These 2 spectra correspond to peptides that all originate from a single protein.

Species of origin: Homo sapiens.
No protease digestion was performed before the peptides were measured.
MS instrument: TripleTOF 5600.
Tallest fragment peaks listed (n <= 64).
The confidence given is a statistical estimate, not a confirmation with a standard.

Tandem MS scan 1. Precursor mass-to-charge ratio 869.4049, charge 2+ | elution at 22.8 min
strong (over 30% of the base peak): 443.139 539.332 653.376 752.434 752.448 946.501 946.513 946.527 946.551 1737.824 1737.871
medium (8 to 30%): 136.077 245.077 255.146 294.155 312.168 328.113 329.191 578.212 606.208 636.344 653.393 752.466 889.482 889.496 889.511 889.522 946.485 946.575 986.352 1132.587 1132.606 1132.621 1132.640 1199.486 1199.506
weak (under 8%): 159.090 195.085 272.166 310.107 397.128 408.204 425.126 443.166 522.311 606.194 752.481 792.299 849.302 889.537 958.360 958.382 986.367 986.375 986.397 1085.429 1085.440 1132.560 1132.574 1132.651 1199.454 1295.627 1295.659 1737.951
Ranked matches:
- [-17.0265]-QSEDYWGHVNPIGPR [0.99]
Identified fragments: y9 = 946.527 | b4 = 443.139 | y6 = 653.376 | y5 = 539.332 | y7 = 752.448 | y10 = 1132.606 | y8 = 889.496 | y3 = 329.191 | y3-NH3 = 312.168 | Y immonium = 136.077 | ED internal = 245.077 | b3 = 328.113 | b10 = 1199.486 | b5 = 606.208 | y2-NH3 = 255.146 | y6-NH3 = 636.344 | a5 = 578.212 | GHV internal = 294.155 | W immonium = 159.090 | b4-H2O = 425.126 | b3-H2O = 310.107 | b7 = 849.302 | y11 = 1295.659 | b9 = 1085.429 | y5-NH3 = 522.311 | b8 = 986.367 | b6 = 792.299

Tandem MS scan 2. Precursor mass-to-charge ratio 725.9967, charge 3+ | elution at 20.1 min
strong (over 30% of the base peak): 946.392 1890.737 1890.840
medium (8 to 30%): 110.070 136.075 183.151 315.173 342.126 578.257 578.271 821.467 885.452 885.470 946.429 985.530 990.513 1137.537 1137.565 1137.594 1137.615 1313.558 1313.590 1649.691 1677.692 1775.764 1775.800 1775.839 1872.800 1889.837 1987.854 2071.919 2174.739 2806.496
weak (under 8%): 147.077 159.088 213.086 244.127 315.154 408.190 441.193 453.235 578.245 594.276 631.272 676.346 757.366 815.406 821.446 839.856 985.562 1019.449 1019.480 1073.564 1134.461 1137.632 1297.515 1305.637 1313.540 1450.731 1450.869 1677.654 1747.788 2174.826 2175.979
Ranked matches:
- DPEVHPQSEDYWGHVNPIG [0.99]
Identified fragments: b16 = 1890.840 | H immonium = 110.070 | b5 = 578.257 | b14 = 1677.692 | b3 = 342.126 | b16-H2O = 1872.800 | Y immonium = 136.075 | b17 = 1987.854 | a14 = 1649.691 | parent = 2175.979 | b2 = 213.086 | b11 = 1297.515 | b4 = 441.193 | y7-NH3 = 676.346 | b10 = 1134.461 | b9 = 1019.449

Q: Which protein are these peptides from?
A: UDP-glucuronic acid decarboxylase 1 (UXS1, Q8NBZ7).

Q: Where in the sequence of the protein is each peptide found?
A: DPEVHPQSEDYWGHVNPIG (208-226), QSEDYWGHVNPIGPR (214-228).

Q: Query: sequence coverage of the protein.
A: 21 of 420 residues, which is 5%.